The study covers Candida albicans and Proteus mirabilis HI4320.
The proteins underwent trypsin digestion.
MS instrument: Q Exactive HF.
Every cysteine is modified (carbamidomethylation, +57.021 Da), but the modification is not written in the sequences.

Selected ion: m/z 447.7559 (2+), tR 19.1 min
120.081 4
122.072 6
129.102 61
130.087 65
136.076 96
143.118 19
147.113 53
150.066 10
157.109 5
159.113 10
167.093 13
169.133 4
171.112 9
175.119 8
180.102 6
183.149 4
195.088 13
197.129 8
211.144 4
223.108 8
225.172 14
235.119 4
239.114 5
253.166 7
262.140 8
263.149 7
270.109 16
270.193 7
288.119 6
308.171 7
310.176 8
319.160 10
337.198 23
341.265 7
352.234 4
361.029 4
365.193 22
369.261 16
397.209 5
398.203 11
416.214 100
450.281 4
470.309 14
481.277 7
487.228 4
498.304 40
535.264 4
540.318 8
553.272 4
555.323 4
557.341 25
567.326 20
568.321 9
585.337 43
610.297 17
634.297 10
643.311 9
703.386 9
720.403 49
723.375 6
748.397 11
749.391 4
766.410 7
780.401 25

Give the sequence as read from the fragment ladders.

The precursor sits at m/z 447.7559 with charge 2+, so the neutral mass is 893.497 Da.

y ions in order from the C-terminus, measured from water plus a proton (19.018):
y1 147.113: +128.095 = K
y2 310.176: +163.063 = Y
y3 397.209: +87.033 = S
What is left from the last y ion to MH+: 497.30 = a gap (residues unknown)

In the b series, reading runs from the N-terminus and begins at a proton (1.007):
b2 270.193: +269.186 = a gap consistent with L/I + R
b3 369.261: +99.068 = V
b4 498.304: +129.043 = E
b5 585.337: +87.033 = S
b6 748.397: +163.060 = Y
Between the last b ion and the whole peptide (MH+ - H2O): 128.10 = K

So far the sequence reads <gap 269.186>VESYK, with masses in place of the unread parts.

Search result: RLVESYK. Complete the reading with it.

RL accounts for the 269.186 gap (calc. 269.185).
Peptide mass: 893.497 Da (calculated).

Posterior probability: 0.98
Ions assigned: 129.102 y1-H2O; 130.087 y1-NH3; 136.076 imm. Y; 147.113 y1; 253.166 b2-NH3; 270.193 b2; 310.176 y2; 341.265 a3; 352.234 b3-NH3; 369.261 b3; 397.209 y3; 470.309 a4; 481.277 b4-NH3; 498.304 b4; 557.341 a5; 567.326 b5-H2O; 585.337 b5; 720.403 a6; 748.397 b6